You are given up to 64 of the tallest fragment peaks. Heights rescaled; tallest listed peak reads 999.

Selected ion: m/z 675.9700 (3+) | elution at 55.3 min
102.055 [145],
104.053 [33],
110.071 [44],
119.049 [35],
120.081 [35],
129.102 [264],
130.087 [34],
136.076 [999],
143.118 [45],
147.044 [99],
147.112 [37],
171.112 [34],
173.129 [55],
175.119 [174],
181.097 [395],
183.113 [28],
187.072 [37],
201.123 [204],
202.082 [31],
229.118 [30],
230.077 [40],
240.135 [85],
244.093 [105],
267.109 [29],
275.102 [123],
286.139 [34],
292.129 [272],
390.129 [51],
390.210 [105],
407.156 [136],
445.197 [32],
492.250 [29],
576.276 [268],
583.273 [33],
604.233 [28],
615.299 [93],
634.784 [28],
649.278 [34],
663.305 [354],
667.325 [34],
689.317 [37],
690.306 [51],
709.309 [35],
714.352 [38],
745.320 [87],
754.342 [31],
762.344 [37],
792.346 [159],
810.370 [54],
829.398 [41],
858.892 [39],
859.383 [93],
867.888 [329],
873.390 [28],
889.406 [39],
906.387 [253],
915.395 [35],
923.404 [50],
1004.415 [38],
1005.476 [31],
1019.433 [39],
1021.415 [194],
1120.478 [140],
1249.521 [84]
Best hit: YQDIEKEVN(+0.98)NESGESQR
Probability: 95%
PTMs: deamidation on N9; Elemental formula: C82H128N24O36; Monoisotopic mass: 2024.8923 Da; Error: -2.0 ppm; Protein match: Cell death regulator Aven (AVEN, Q9NQS1); Residues: 121-137
Labelled peaks: 175.12 (y1), 390.21 (y3), 576.28 (y5), 663.31 (y6), 792.35 (y7), 906.39 (y8), 1021.42 (y9), 1120.48 (y10), 1249.52 (y11), 689.32 (y12^2), 810.37 (y14^2), 867.89 (y15^2), 292.13 (b2), 407.16 (b3), 649.28 (b5), 1005.48 (b8), 754.34 (b13^2), 858.89 (y15-18^2), 859.38 (y15-17^2), 923.40 (y16-17^2), 275.10 (b2-17), 390.13 (b3-17), 889.41 (b7-17), 445.20 (b7-17^2), 745.32 (b13-18^2), 187.07 (internal GE), 201.12 (internal DI-28), 202.08 (internal N(+0.98)N-28), 229.12 (internal DI), 230.08 (internal N(+0.98)N), 244.09 (internal QD), 102.06 (Imm-E), 136.08 (Imm-Y)

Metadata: The sample analysed here came from Homo sapiens. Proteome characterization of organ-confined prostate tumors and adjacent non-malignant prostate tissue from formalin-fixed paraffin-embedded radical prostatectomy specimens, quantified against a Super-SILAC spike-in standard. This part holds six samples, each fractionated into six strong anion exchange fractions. Sample conditions: material: prostate tissue, FFPE radical prostatectomy; method: Super-SILAC spike-in standard, Q Exactive; extract: whole cell protein extract, FASP digest, SAX fractionation. The protein sample was treated with trypsin for digestion. Fragment ions were generated by HCD.